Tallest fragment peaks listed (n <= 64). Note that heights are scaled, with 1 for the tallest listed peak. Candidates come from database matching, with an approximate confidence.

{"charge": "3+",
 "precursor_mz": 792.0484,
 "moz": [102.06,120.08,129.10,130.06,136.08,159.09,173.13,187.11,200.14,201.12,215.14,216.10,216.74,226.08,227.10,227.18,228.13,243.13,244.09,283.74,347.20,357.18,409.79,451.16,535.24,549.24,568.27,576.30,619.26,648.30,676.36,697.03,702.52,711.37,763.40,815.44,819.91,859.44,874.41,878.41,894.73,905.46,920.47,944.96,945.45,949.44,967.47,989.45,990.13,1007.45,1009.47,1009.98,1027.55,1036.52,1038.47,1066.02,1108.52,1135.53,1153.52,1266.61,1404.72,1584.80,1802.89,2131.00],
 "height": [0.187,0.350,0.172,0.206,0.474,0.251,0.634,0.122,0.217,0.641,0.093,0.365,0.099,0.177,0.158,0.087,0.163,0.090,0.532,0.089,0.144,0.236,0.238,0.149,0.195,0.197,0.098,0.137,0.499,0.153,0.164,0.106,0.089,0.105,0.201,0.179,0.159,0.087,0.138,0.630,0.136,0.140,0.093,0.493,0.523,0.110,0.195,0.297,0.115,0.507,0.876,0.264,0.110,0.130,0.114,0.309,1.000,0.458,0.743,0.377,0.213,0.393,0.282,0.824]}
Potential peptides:
* WLEHLNSSWITEDSESIATR | 90%
Modifications: none
Error: -0.1 ppm
Species: Homo sapiens
Neutral mass: 2373.123 Da
Residues whose order the peaks leave open: W1-S8, E15-I17, A18-R20
Peaks accounted for:
ion	m/z
imm E	102.06
imm W	159.09
y3	347.20
b9-H2O++	568.27
y6	676.36
y7	763.40
y8	878.41
b8-H2O	949.44
b8	967.47
y9-H2O	989.45
y9	1007.45
y10	1108.52
b9-H2O	1135.53
b9	1153.52
b10	1266.61

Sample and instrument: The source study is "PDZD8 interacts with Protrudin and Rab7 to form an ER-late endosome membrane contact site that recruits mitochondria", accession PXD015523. The sample was prepared from Homo sapiens. Sample details: strain: HCT116; material: cells; treatment: DSP crosslinking; extract: immunoprecipitation, on-bead tryptic digest. Cleavage enzyme: trypsin. Acquisition instrument: Q Exactive Plus. Multiply charged fragments may be listed at their singly charged m/z, since the data were charge-deconvoluted.